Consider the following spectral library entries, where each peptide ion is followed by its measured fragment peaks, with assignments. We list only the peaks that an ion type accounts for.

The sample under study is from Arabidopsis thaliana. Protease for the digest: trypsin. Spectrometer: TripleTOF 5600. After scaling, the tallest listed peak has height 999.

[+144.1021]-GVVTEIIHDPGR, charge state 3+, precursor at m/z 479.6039
174.133	223	a1
273.207	523	a2
291.142	439	y5^2
301.205	356	b2
312.162	491	y3-NH3
400.260	572	b3
444.216	484	y4
473.608	324	prec-H2O^3
483.302	738	b4-H2O
501.321	469	b4
554.809	305	b9^2
612.339	566	b5-H2O
630.347	999	b5
694.362	356	y6
743.434	572	b6
828.523	89	a7
856.523	356	b7
1019.524	134	y9-H2O
Estimated confidence: almost certain, 99%

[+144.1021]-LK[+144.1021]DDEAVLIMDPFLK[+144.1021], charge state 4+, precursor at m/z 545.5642
245.129	291	PF internal
323.213	173	b3^2
380.727	743	b4^2
445.244	396	b5^2
480.763	396	b6^2
530.299	906	b7^2
551.367	479	y3
586.838	908	b8^2
643.389	462	b9^2
648.413	999	y4
960.535	693	b6
1172.681	362	b8
1531.848	974	b11
Estimated confidence: almost certain, 99%

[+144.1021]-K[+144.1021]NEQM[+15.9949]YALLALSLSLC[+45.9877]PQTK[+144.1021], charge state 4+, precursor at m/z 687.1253
291.210	739	y1
392.266	999	y2
468.244	633	b5^2
503.302	640	y3-NH3
520.325	320	y3
549.781	473	b6^2
617.379	976	y4
641.840	946	b8^2
660.399	404	b3
733.893	480	b10^2
766.367	527	y5
788.453	480	b4
879.462	482	y6
925.029	260	b14-H2O^2
966.469	267	y7
982.055	121	b15-NH3^2
1166.613	160	y9
1169.585	892	b7
1395.771	160	b9
1466.816	107	b10
1648.870	441	b12-H2O
Estimated confidence: almost certain, 99%

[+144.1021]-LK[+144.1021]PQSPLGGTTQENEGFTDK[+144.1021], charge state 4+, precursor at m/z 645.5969
244.092	133	EN internal
291.210	999	y1
370.255	133	K[+144.1021]P internal
406.236	316	y2
421.767	236	b5^2
489.275	92	y3-H2O
502.388	132	a2
507.286	903	y3
530.385	406	b2
555.350	108	b8^2
641.331	75	prec-NH3^4
654.368	312	y4
711.370	719	y5
727.508	156	a4
748.937	254	b12^2
755.488	110	b4
822.421	101	y6-H2O
824.529	230	b5-H2O
840.424	134	y6
842.531	157	b5
870.486	140	b14^2
921.564	145	b6-H2O
935.016	93	b15^2
939.580	102	b6
954.459	239	y7
954.499	99	b16-H2O^2
963.525	230	b16^2
1052.679	108	b7
1109.711	110	b8
1166.714	75	b9
1249.753	183	b10-H2O
1267.766	190	b10
1350.804	284	b11-H2O
1368.815	180	b11
1625.909	330	b13
Estimated confidence: almost certain, 99%